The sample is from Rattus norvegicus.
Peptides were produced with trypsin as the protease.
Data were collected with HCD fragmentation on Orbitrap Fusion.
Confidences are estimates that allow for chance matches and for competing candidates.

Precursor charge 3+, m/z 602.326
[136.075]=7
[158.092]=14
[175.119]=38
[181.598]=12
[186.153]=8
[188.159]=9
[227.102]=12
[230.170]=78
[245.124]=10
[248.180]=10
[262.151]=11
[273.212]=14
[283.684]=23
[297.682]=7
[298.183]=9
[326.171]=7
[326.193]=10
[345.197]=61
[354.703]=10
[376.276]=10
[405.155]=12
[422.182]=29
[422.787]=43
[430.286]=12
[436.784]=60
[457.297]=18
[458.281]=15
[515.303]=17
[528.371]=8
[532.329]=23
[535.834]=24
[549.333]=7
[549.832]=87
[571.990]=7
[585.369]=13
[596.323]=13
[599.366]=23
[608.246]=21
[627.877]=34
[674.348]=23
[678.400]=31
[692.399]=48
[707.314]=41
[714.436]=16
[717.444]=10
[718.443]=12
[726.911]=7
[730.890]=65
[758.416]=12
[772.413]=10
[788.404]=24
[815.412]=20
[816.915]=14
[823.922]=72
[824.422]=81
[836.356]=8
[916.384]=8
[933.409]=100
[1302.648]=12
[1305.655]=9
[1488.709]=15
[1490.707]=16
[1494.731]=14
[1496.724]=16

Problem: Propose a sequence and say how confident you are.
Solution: (tmt)-DLGK(tmt)PEVGEC(cam)SR - 0.99

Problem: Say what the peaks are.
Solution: {"y1-NH3+": 158.092, "y1+": 175.119, "int. PE": 227.102, "cleaved tag": 230.170, "y2-NH3+": 245.124, "y2+": 262.151, "int. PEV": 326.171, "b1+": 345.197, "y3-NH3+": 405.155, "y3+": 422.182, "a2+": 430.286, "b4++": 436.784, "b2+": 458.281, "b3+": 515.303, "int. LGK(tmt)": 528.371, "b6++": 549.832, "precursor-H2O+++": 596.323, "b7++": 599.366, "y5+": 608.246, "b8++": 627.877, "y10++": 674.348, "b9++": 692.399, "y6+": 707.314, "y11++": 730.890, "b10++": 772.413, "y7+": 836.356, "y8-NH3+": 916.384, "y8+": 933.409}